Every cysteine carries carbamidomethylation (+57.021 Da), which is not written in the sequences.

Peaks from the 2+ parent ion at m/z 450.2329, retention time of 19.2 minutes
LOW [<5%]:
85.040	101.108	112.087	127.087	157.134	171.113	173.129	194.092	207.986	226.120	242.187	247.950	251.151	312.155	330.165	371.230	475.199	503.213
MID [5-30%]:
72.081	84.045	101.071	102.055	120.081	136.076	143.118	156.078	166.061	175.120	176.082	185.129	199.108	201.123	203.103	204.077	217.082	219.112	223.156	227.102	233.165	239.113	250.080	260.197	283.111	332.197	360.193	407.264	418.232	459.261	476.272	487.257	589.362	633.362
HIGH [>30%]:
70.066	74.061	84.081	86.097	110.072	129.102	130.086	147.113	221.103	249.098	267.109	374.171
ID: M(ox)YISELK (0.98)
Calculated mass: 898.4470 Da
Precursor mass error: +4.7 ppm
Share of listed intensity explained: 42%
Cleavages seen: 4 of 6
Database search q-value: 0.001
Observed mass: 898.451 Da
Residues whose order the peaks leave open: M1-Y2, S4-E5
Peak assignments: E-H2O immonium at 84.045, K-NH3 immonium at 84.081, L/I immonium at 86.097, K immonium at 101.108, E immonium at 102.055, y_1-H2O at 129.102, y_1-NH3 at 130.086, Y immonium at 136.076, y_1 at 147.113, y_2-H2O at 242.187, y_2 at 260.197, a_2 at 283.111, ISE-H2O internal at 312.155, ISE internal at 330.165, b_3-CH4SO at 360.193, y_3-H2O at 371.230, parent-CH4SO++ at 418.232, y_4 at 476.272, y_5 at 589.362

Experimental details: This one is from Homo sapiens. The peptides result from digestion with trypsin. For these measurements the instrument was Q Exactive HF and fragmentation was done by HCD.